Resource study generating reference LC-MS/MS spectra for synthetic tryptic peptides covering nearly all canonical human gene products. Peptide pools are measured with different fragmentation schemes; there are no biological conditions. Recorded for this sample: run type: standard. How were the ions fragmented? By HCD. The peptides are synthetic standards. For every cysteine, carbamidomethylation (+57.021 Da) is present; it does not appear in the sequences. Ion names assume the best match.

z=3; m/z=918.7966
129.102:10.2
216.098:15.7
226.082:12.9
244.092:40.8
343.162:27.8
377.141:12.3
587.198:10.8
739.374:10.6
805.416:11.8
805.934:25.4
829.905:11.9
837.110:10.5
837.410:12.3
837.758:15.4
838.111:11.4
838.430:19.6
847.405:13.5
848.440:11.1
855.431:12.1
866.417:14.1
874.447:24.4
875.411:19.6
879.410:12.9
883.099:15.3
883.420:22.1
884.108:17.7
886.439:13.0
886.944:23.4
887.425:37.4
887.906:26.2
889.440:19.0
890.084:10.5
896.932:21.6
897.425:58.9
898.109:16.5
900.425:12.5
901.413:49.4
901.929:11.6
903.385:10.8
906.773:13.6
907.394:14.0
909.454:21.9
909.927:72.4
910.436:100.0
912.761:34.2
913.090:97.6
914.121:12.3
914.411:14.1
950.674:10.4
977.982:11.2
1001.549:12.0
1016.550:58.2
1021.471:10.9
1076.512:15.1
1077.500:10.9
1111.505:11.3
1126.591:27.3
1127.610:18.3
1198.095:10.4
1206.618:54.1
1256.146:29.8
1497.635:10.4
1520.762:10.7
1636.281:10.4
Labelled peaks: y10 at 1076.512; y18 2+ at 1016.550; y20 2+ at 1126.591; y21 2+ at 1206.618; y22 2+ at 1256.146; b2 at 244.092; b3 at 343.162; y1-H2O at 129.102; y21-NH3 2+ at 1198.095; b2-H2O at 226.082; a2 at 216.098
Proposed peptide: NEVCGYPVIVQKYKPYNNGAANQK (toss-up)
Measured neutral mass: 2753.368 Da